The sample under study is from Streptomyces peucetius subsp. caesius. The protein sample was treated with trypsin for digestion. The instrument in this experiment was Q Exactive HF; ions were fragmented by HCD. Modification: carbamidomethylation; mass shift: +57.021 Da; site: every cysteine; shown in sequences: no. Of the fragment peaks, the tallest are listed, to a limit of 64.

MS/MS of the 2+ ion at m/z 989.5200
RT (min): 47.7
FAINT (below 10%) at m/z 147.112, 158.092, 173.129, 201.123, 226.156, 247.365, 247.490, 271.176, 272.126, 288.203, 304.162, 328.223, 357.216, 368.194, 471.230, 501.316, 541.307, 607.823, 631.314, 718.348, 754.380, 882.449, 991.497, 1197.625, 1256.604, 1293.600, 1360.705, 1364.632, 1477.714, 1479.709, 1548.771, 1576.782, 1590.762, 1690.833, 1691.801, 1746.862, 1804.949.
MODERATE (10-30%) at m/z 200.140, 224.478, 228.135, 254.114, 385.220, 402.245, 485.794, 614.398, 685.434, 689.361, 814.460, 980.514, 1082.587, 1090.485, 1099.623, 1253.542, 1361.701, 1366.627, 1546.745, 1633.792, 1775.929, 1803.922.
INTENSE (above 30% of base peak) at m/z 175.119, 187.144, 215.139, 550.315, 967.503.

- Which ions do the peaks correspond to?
  158.092 is y1-NH3+ | 173.129 is int. LS-CO | 175.119 is y1+ | 187.144 is a2+ | 200.140 is int. NI-CO | 201.123 is int. LS | 215.139 is b2+ | 228.135 is int. NI | 271.176 is y2-NH3+ | 288.203 is y2+ | 328.223 is b3+ | 385.220 is y3-NH3+ | 402.245 is y3+ | 485.794 is y8++ | 501.316 is y4+ | 541.307 is y9-H2O++ | 550.315 is y9++ | 607.823 is y10++ | 614.398 is y5+ | 685.434 is y6+ | 689.361 is y11++ | 882.449 is y15++ | 980.514 is precursor-H2O++ | 1082.587 is y9-NH3+ | 1099.623 is y9+ | 1197.625 is y10-NH3+ | 1293.600 is b11+ | 1364.632 is b12+ | 1477.714 is b13+ | 1546.745 is y13-NH3+ | 1576.782 is b14+ | 1633.792 is y14-NH3+ | 1690.833 is b15+ | 1746.862 is y15-NH3+ | 1775.929 is a16+ | 1803.922 is b16+

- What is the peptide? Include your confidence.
  #1 TLLSGEYDEREALVNIR [almost certain, 99%]

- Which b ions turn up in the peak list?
  b2, b3, b11, b12, b13, b14, b15 and b16.

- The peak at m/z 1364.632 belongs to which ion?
  That peak, m/z 1364.632, is b12+: the first 12 residues (TLLSGEYDEREA), charge 1+.

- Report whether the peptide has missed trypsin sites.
  Yes: after R10 (1 in all).

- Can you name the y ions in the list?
  y1, y2, y3, y4, y5, y6, y8, y9, y10, y11 and y15.